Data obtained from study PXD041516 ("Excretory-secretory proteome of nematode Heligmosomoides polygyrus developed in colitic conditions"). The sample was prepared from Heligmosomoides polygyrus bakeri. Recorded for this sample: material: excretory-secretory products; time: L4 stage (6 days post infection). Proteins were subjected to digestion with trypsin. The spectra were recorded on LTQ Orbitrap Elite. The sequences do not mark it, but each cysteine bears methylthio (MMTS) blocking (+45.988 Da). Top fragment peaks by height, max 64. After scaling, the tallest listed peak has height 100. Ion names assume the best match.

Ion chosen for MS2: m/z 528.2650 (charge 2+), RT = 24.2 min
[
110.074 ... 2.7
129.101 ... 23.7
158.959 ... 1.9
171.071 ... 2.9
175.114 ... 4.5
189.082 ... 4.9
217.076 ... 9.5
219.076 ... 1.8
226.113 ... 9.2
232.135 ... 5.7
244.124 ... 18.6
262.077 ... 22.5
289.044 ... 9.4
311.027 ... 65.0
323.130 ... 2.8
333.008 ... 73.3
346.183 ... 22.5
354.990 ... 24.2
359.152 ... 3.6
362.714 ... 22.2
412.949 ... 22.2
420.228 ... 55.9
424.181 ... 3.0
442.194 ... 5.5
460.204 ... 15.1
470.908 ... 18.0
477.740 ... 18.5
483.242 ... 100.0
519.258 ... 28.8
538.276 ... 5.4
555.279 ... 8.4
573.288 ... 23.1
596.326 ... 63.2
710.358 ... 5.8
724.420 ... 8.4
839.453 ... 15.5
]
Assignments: 346.183 -> y3 +NGR, 483.242 -> y4 +H, 596.326 -> y5 +I, 724.420 -> y6 +K, 362.714 -> y6^2+, 839.453 -> y7 +D, 420.228 -> y7^2+, 477.740 -> y8^2+ +D, 460.204 -> b4, 573.288 -> b5 +I, 442.194 -> b4-18, 555.279 -> b5-18, 519.258 -> p-18^2+
What it could be:
#1 TDDKIHNGR (99%)
PTMs: none; Chemical formula: C42H70N16O16; Bond coverage: 6 of 8; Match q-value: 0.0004; Neutral mass: 1054.515 Da